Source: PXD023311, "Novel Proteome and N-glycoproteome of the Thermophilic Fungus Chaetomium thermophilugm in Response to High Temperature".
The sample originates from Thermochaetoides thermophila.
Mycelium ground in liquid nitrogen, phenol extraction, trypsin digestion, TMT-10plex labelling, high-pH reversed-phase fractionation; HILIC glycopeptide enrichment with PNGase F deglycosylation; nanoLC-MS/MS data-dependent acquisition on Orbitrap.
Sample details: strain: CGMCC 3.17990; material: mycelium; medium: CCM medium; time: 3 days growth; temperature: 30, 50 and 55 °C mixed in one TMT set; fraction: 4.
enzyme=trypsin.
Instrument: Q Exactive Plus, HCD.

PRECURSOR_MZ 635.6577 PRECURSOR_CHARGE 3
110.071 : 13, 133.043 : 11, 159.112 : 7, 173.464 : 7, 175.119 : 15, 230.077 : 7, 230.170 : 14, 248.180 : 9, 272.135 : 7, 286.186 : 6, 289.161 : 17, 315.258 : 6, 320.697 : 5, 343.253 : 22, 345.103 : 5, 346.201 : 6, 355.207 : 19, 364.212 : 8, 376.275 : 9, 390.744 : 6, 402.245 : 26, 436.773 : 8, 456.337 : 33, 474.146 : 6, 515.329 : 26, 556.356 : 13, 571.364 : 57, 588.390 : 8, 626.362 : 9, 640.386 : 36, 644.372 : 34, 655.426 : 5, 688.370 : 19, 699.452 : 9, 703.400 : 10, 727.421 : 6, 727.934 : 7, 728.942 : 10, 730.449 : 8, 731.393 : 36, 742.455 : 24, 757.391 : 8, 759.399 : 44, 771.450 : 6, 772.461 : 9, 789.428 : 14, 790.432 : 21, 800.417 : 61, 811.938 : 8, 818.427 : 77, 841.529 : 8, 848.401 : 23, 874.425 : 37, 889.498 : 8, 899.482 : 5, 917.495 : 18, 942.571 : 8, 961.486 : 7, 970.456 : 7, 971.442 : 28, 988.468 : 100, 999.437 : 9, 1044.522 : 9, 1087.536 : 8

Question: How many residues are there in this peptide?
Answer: Residue count: 14.

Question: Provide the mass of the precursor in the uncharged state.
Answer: Subtract 1.00728 from the m/z and multiply the result by 3: 1903.951 Da.

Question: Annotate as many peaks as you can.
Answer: [(133.043, "immonium C(cam)"), (175.119, "y1"), (230.077, "internal ND"), (230.170, "tag ion"), (272.135, "y2-NH3"), (289.161, "y2"), (315.258, "a1"), (343.253, "b1"), (345.103, "internal NDD"), (402.245, "y3"), (456.337, "b2"), (474.146, "internal NDDE"), (515.329, "y4"), (571.364, "b3"), (626.362, "y5-H2O"), (644.372, "y5"), (703.400, "a4"), (731.393, "b4"), (759.399, "y6"), (790.432, "a5"), (800.417, "b5-H2O"), (818.427, "b5"), (874.425, "y7"), (889.498, "a6"), (899.482, "b6-H2O"), (917.495, "b6"), (970.456, "y8-H2O"), (971.442, "y8-NH3"), (988.468, "y8"), (1087.536, "y9")]

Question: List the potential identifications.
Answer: (tmt)-ILDC(cam)SVNDDELLNR
Posterior probability: 0.99
Also possible: none in contention

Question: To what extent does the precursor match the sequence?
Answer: With a calculated m/z of 635.6577, the error comes to 0.0 ppm.

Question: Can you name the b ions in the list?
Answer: b1, b2, b3, b4, b5 and b6.